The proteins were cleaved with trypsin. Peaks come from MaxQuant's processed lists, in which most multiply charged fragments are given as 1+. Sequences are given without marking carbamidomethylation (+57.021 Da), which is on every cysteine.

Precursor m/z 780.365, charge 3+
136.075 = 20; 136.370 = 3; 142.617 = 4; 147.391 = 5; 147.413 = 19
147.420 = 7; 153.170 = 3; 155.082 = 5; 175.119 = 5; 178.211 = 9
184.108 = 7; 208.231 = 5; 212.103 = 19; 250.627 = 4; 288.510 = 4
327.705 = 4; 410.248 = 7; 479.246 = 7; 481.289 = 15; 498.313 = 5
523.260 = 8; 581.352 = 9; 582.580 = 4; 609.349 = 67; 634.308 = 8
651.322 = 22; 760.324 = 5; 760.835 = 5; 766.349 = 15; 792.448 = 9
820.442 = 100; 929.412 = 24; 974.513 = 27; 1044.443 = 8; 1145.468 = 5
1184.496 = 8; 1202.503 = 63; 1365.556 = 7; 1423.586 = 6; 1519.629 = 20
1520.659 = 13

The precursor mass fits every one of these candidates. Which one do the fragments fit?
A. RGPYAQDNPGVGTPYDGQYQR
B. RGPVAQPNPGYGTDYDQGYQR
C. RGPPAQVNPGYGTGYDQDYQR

It's B: RGPVAQPNPGYGTDYDQGYQR.

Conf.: 99%
Assignments: 136.075 immonium Y; 155.082 int(GP); 175.119 y1; 184.108 int(PN-CO); 212.103 int(PN); 410.248 b4; 479.246 b10-NH3++; 481.289 b5; 523.260 y4; 581.352 a6; 609.349 b6; 651.322 y5; 760.324 y13++; 766.349 y6; 792.448 a8; 820.442 b8; 929.412 y7; 974.513 b10; 1044.443 y8; 1145.468 y9; 1184.496 y10-H2O; 1202.503 y10; 1365.556 y11; 1519.629 y13